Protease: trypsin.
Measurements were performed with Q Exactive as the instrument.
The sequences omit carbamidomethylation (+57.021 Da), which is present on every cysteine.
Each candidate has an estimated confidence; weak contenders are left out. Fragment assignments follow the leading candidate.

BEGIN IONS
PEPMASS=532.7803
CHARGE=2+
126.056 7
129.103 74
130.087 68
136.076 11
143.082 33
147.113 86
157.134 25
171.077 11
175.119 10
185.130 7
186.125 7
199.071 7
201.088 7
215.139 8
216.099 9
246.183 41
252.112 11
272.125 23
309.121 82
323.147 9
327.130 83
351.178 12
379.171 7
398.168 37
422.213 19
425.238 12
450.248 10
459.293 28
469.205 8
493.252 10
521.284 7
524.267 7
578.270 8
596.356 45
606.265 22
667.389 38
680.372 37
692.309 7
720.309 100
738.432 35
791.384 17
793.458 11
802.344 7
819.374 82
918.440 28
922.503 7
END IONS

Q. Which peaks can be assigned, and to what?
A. y(1) +K 147.113; y(2) +V 246.183; y(4) +NV 459.293; y(5) +H 596.356; y(6) +A 667.389; y(7) +A 738.432; b(2) +[Gln->pyro-Glu]-QS 199.071; b(3) +Q 327.130; b(4) +A 398.168; b(5) +A 469.205; b(6) +H 606.265; b(7) +N 720.309; b(8) +V 819.374; b(9) +V 918.440; y(1)-18 129.103; y(1)-17 130.087; y(8)-17(2+) 425.238; b(3)-18 309.121; b(8)-17 802.344; a(2) 171.077; a(6) 578.270; a(7) 692.309; a(8) 791.384; p-17(2+) 524.267; internal AA 143.082; internal SQ 216.099; internal HN 252.112; internal AHN 323.147; internal HNV 351.178; internal AHNV 422.213; internal HNVV 450.248

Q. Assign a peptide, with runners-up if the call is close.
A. [Gln->pyro-Glu]-QSQAAHNVVK
ID confidence: very strong

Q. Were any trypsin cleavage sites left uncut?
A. There are none.

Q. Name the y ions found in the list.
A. y1, y2, y4, y5, y6 and y7.